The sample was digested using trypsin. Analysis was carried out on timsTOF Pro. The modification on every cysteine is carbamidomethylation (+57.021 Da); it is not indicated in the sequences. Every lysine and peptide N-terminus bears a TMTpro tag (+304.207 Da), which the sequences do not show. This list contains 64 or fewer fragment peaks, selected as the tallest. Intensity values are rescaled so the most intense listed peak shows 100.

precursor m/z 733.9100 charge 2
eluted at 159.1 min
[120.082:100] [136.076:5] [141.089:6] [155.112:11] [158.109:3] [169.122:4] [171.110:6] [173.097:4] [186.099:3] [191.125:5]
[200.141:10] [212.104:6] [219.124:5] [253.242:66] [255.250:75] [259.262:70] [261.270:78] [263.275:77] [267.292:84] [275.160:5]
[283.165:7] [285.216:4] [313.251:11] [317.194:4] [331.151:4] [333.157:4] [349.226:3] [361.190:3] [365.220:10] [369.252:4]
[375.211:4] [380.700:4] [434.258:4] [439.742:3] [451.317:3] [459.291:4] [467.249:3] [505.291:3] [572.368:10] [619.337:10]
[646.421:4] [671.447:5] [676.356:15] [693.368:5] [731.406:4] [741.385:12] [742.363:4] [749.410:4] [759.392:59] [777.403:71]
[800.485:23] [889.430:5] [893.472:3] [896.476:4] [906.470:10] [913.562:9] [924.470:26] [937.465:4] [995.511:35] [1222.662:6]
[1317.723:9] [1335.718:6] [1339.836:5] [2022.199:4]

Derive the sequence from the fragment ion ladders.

The precursor m/z of 733.9100 at charge 2+ translates to a neutral mass of 1465.805 Da.

Beginning at a proton (1.007), read the b ions from the N-terminus:
b1 434.258: +433.251 = E with the terminal +304.21
b2 505.291: +71.033 = A
b3 619.337: +114.046 = N
b4 676.356: +57.019 = G
b5 777.403: +101.047 = T
b6 924.470: +147.067 = F
b7 995.511: +71.041 = A
b ion 1335.718: +340.207 = an open gap
From the last b ion to the whole peptide (MH+ - H2O): 113.08 = L/I

Partial sequence: EANGTFA(340.207 Da)L. Any L could be I.

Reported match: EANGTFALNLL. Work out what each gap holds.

340.207 Da is LNL, whose residues add up to 340.211.
Whole peptide: calculated 1465.810 Da, measured 1465.805.

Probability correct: 99%
What each peak is: immonium F 120.082, b(5)+ 777.403, b(5)-H2O+ 759.392, b(7)+ 995.511, b(6)+ 924.470, b(4)+ 676.356, b(6)-H2O+ 906.470, b(3)+ 619.337, b(10)-H2O+ 1317.723, b(10)+ 1335.718, a(5)+ 749.410, b(1)+ 434.258, a(6)+ 896.476, b(2)+ 505.291